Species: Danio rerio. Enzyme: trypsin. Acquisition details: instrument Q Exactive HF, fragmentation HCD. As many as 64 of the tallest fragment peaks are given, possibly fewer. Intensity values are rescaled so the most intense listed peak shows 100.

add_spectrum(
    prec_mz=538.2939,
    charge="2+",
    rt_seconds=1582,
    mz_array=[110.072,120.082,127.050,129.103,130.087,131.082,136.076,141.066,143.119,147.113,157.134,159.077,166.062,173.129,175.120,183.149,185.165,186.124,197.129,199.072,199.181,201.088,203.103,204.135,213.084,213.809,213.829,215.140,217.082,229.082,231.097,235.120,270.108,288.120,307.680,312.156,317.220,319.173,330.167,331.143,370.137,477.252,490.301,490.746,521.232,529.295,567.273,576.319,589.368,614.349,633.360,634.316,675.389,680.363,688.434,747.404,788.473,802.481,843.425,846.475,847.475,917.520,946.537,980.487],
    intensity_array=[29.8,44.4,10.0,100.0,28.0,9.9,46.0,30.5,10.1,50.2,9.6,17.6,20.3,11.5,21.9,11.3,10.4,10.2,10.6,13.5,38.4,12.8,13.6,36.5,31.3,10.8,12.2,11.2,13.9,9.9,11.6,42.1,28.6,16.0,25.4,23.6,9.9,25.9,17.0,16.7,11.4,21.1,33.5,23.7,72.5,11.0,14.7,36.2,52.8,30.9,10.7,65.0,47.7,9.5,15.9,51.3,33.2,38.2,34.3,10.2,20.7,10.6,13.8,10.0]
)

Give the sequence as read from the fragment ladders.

The neutral mass of the precursor (m/z 538.2939, 2+) is 1074.573 Da.

y ladder, starting at 19.018 for water plus a proton, read from the C-terminus:
y1 147.113: +128.095 = K
y3 317.220: +170.107 = a gap that may be A + V, or G + L/I (this step gives no order)
y4 477.252: +160.032 = C(+57.02)
y5 576.319: +99.067 = V
y6 675.389: +99.070 = V
y7 788.473: +113.084 = L/I
y8 917.520: +129.047 = E
The gap from the last y ion to the whole peptide (MH+) is 158.06, which corresponds to a gap that may be A + S, or G + T (this step gives no order)

The b ions, taken from the N-terminus, build up from a proton (1.007):
b2 159.077: +158.070 = a gap that may be A + S, or G + T (this step gives no order)
b3 288.120: +129.043 = E

These steps get as far as {158.070}ELVVC[+57.0215]{170.107}K, leaving the gaps open. L is written for L/I.

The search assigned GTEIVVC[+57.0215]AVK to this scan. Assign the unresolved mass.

- GT: calculated 158.069, observed 158.070
- AV: calculated 170.106, observed 170.107
Calculated mass 1074.574 Da; observed 1074.573 Da.

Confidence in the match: 0.99
Interpreted peaks:
129.103  y1-H2O+
130.087  y1-NH3+
131.082  a2+
141.066  b2-H2O+
147.113  y1+
159.077  b2+
270.108  b3-H2O+
288.120  b3+
317.220  y3+
331.143  internal VC[+57.0215]A
477.252  y4+
529.295  parent-H2O++
576.319  y5+
675.389  y6+
788.473  y7+
917.520  y8+